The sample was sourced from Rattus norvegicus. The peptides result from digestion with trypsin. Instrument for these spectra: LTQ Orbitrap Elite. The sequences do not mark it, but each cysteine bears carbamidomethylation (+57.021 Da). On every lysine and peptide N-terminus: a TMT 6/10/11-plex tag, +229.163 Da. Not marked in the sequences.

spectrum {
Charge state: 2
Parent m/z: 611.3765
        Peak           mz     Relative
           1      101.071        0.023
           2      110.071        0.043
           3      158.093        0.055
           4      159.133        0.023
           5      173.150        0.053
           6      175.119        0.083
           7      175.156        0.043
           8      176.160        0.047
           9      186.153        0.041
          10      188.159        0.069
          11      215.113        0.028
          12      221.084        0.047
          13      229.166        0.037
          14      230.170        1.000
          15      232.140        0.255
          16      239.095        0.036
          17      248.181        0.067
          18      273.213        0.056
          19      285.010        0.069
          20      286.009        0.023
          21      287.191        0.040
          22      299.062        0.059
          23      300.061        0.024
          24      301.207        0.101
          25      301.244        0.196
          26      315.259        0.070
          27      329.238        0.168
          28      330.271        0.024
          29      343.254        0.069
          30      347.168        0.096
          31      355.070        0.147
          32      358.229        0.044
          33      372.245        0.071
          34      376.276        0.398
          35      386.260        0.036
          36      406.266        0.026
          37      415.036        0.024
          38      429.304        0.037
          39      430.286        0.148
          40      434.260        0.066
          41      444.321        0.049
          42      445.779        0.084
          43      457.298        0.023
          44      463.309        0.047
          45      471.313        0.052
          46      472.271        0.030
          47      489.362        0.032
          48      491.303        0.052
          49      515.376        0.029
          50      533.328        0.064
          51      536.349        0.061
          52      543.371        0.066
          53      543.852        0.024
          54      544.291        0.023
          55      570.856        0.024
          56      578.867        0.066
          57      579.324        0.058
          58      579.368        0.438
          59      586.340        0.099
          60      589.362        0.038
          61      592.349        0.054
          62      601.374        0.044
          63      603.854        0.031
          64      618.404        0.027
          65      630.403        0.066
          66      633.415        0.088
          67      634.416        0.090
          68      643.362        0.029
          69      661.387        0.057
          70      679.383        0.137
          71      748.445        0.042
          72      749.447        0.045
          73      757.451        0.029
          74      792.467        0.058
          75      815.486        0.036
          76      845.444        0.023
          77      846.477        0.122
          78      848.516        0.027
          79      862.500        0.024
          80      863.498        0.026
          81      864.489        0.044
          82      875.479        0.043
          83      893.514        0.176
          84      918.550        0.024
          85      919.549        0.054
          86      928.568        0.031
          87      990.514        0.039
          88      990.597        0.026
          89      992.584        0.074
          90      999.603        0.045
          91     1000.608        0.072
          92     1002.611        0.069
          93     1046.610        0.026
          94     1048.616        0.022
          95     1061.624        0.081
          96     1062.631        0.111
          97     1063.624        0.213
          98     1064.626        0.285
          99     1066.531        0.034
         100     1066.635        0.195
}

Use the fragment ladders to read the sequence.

Neutral mass 1220.738 Da (precursor m/z 611.3765, 2+).

y series, reading in from the C-terminus, initial value water plus a proton (19.018):
y1 376.276: +357.258 = K(+229.16)
y2 491.303: +115.027 = D
y3 592.349: +101.046 = T
y4 679.383: +87.034 = S
y5 792.467: +113.084 = L/I
y6 893.514: +101.047 = T
From the last y ion to the intact peptide (MH+): 328.23 = V with the terminal +229.16

b ions in order from the N-terminus, measured from a proton (1.007):
b1 329.238: +328.231 = V with the terminal +229.16
b2 430.286: +101.048 = T
b3 543.371: +113.085 = L/I
b4 630.403: +87.032 = S
b6 846.477: +216.074 = a gap consistent with D + T, or E + S
(MH+ - H2O) less the final b ion: 357.26 = K(+229.16)

The spectrum matches VTLSTDK, whose calculated mass is 1220.738 Da. The masses do not tell L from I, so that choice is not read from the ladders.

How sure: almost certain, 99%
Peak identities: 230.170 is tag ion | 301.244 is a1 | 329.238 is b1 | 376.276 is y1 | 430.286 is b2 | 491.303 is y2 | 515.376 is a3 | 543.371 is b3 | 592.349 is y3 | 630.403 is b4 | 679.383 is y4 | 792.467 is y5 | 846.477 is b6 | 893.514 is y6